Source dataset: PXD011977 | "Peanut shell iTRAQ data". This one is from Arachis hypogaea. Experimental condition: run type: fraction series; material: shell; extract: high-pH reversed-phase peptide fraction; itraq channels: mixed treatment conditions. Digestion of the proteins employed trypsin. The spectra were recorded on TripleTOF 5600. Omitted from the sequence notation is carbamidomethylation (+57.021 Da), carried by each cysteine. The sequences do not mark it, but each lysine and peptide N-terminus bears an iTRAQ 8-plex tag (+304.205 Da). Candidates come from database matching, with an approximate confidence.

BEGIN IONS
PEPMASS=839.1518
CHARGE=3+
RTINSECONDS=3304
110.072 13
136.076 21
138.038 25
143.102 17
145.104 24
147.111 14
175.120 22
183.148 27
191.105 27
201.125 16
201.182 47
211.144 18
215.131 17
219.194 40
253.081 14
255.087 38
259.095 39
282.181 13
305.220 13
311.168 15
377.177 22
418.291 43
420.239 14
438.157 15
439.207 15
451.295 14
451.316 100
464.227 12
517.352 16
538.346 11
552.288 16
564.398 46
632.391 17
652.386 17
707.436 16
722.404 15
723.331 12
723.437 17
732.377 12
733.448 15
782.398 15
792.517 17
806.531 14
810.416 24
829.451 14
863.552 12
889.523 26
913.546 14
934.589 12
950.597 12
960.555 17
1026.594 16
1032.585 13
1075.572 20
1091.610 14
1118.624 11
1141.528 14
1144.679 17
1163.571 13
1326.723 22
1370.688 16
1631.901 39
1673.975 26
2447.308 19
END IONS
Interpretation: LAYAILFPDPSTSASLLK
Assignment confidence: 70%
Next best: none found
Neutral mass: 2514.434 Da
Fragment matches: 451.316: y1; 564.398: y2; 418.291: b1; 652.386: b3; 723.437: b4; 136.076: immonium Y